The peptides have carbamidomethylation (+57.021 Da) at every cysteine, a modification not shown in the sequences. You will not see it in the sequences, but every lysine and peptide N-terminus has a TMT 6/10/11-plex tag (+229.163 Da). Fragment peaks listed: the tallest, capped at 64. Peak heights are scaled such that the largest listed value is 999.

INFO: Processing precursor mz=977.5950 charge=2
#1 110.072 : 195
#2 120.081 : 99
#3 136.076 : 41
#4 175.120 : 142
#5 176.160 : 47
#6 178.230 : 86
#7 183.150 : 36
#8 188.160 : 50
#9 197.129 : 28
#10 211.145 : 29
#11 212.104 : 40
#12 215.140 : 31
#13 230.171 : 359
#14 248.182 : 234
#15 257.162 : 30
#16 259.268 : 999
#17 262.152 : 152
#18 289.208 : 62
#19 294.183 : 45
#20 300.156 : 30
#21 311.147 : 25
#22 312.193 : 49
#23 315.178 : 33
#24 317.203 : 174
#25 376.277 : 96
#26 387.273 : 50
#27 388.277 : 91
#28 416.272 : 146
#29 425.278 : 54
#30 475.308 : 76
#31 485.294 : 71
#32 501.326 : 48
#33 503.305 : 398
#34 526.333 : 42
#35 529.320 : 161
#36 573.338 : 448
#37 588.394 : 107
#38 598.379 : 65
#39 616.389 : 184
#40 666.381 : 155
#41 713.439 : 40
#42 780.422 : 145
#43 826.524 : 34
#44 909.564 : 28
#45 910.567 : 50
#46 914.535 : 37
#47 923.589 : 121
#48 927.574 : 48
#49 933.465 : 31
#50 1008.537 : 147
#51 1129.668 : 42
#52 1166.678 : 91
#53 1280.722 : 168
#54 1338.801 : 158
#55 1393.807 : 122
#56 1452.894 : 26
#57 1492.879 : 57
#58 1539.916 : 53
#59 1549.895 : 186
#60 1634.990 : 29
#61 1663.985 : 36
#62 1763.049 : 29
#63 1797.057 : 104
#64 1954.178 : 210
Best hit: SVSLPITLIIDGEIVR 50%; or SVSLPITLIIDGELVR 50%
The sequence fits with Ile and with Leu.
Neutral mass: 1953.175 Da
Peak labels, assuming the first: 175.120 y1; 230.171 intact tag; 257.162 y2-NH3; 289.208 a1; 294.183 int. PIT-H2O; 300.156 int. GEI; 312.193 int. PIT; 317.203 b1; 387.273 y3; 388.277 a2; 416.272 b2; 425.278 int. LPIT; 475.308 a3; 485.294 b3-H2O; 503.305 b3; 573.338 y5; 588.394 a4; 598.379 b4-H2O; 616.389 b4; 713.439 b5; 826.524 b6; 909.564 b7-H2O; 914.535 y8; 927.574 b7; 1338.801 y12; 1954.178 p

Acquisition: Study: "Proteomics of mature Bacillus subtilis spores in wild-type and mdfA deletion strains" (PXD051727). Sample from Bacillus subtilis PY79. The sample: strain: PY79; material: mature spores; extract: high pH reversed-phase peptide fraction; fraction: 6. The peptides come from proteins digested with trypsin. What were the spectra measured on? Orbitrap Fusion.